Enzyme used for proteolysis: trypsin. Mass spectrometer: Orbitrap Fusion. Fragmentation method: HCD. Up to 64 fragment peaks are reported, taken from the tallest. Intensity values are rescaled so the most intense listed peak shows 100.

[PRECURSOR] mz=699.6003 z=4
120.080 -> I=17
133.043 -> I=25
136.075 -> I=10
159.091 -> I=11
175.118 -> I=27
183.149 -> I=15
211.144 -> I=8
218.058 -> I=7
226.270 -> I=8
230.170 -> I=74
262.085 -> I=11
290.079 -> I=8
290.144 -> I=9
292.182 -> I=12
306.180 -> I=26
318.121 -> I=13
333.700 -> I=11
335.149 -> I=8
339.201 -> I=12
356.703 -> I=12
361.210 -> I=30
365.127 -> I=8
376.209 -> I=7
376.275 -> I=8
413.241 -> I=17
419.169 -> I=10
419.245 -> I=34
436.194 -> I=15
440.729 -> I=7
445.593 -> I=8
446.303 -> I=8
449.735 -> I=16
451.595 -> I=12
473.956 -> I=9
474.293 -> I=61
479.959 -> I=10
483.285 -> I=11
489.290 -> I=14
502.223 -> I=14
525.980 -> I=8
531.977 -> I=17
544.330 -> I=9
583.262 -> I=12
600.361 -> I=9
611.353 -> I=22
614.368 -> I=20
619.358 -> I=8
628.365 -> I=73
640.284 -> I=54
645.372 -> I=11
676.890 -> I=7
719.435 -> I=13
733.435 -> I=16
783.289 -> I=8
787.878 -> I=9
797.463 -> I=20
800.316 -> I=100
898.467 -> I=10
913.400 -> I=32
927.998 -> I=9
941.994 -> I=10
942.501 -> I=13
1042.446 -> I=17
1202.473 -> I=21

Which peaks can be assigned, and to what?
175.118,y1 +R
335.149,y2 +C(cam)
436.194,y3 +T
583.262,y4 +F
640.284,y5 +G
800.316,y6 +C(cam)
913.400,y7 +I
1042.446,y8 +E
1202.473,y9 +C(cam)
361.210,b1 +(tmt)-M
474.293,b2 +I
611.353,b3 +H
306.180,b3++
356.703,b4++ +T
898.467,b6 +GE
449.735,b6++
628.365,b7++ +K(tmt)
419.245,b7+++
676.890,b8++ +P
451.595,b8+++
733.435,b9++ +L
489.290,b9+++
797.463,b10++ +Q
531.977,b10+++
941.994,b12++ +C(cam)E
318.121,y2-NH3
419.169,y3-NH3
783.289,y6-NH3
376.209,b5-H2O++
440.729,b6-H2O++
619.358,b7-H2O++
446.303,a2
183.149,internal-PL-CO
211.144,internal-PL
218.058,internal-C(cam)G
262.085,internal-TC(cam)
290.079,internal-C(cam)E
339.201,internal-PLQ
365.127,internal-C(cam)GF
544.330,internal-GEK(tmt)
645.372,internal-TGEK(tmt)
120.080,F immonium
133.043,C(cam) immonium
230.170,cleaved tag
942.501,b12++ M+1

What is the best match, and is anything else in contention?
1) (tmt)-MIHTGEK(tmt)PLQC(cam)EIC(cam)GFTC(cam)R	99%